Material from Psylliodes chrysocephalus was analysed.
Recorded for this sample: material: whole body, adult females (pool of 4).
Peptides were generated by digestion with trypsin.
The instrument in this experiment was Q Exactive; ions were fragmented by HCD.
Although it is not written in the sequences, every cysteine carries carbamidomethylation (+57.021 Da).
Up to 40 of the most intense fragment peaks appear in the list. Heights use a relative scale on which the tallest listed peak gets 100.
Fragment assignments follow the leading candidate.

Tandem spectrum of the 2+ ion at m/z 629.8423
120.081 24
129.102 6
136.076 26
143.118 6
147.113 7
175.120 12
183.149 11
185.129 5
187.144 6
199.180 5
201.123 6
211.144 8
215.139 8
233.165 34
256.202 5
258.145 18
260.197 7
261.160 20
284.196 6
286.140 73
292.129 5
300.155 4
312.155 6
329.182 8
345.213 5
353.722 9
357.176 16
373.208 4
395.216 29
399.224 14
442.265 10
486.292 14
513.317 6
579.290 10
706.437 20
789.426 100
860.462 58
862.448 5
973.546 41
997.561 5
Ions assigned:
y1: 175.120
y4: 579.290
y6: 789.426
y6++: 395.216
y7: 860.462
y8: 973.546
b3: 286.140
b4: 399.224
a3: 258.145
internal-PI-CO: 183.149
internal-IA: 185.129
internal-PI: 211.144
internal-IF-CO: 233.165
internal-IF: 261.160
internal-GII: 284.196
imm F: 120.081
Top hit: DGIIAPIFQER 99%
Formula: C57H91N15O17
Theoretical neutral mass: 1257.6717 Da
Precursor mass error: -1.3 ppm
Explained intensity: 70%
Backbone bonds with an ion: 5 of 10
Protein match: Putative alpha-L-fucosidase (PSYICH_LOCUS1157, A0A9P0CKU7)
Protein's organism: Psylliodes chrysocephalus
Measured neutral mass: 1257.670 Da